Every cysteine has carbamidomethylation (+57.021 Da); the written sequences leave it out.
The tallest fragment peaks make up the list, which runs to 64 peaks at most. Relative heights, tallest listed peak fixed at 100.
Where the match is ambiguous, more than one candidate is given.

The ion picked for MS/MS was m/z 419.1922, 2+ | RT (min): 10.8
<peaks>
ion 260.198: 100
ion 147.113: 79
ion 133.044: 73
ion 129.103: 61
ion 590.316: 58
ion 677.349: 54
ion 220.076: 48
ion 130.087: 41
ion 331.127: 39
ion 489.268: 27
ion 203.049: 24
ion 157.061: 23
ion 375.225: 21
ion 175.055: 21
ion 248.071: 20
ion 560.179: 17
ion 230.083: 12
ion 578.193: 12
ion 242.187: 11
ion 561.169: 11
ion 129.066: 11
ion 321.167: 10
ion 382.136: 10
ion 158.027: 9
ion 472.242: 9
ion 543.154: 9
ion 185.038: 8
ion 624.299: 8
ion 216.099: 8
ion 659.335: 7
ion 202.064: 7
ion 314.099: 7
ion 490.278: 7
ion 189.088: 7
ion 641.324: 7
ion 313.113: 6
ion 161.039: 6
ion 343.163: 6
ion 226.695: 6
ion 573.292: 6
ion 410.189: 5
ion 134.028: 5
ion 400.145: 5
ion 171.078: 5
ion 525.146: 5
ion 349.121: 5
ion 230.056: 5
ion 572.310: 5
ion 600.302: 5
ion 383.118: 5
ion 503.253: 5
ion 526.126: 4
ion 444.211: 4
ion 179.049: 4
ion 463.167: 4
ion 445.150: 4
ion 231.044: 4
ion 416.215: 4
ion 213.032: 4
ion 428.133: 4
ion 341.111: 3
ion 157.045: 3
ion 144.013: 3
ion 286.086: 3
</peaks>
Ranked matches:
* CSTNDLK - very strong
Elemental formula: C32H56N10O14S
Calculated mass: 836.3698 Da
Precursor mass error: +0.0 ppm
Share of listed intensity explained: 74%
Bonds covered: 6 of 6
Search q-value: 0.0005
Source protein: Poly [ADP-ribose] polymerase 1 (PARP1, P09874)
Residues: 256-262
Species: Homo sapiens
Specificity: one end was not made by the enzyme
Fragment assignments:
  129.103 y1-H2O
  130.087 y1-NH3
  133.044 a1
  147.113 y1
  171.078 int(ST-H2O)
  189.088 int(ST)
  216.099 int(TN)
  220.076 a2
  242.187 y2-H2O
  248.071 b2
  260.198 y2
  313.113 int(TND-H2O)
  331.127 int(TND)
  343.163 int(NDL)
  349.121 b3
  375.225 y3
  410.189 prec-H2O++
  444.211 int(TNDL)
  445.150 b4-H2O
  463.167 b4
  472.242 y4-NH3
  489.268 y4
  560.179 b5-H2O
  572.310 y5-H2O
  573.292 y5-NH3
  578.193 b5
  590.316 y5
  659.335 y6-H2O
  677.349 y6

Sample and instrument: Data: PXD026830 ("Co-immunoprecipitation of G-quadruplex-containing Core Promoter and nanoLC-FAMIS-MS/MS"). The material is from Homo sapiens. Peptides were produced with trypsin as the protease. Mass spectrometer Orbitrap Exploris 480, fragmentation HCD.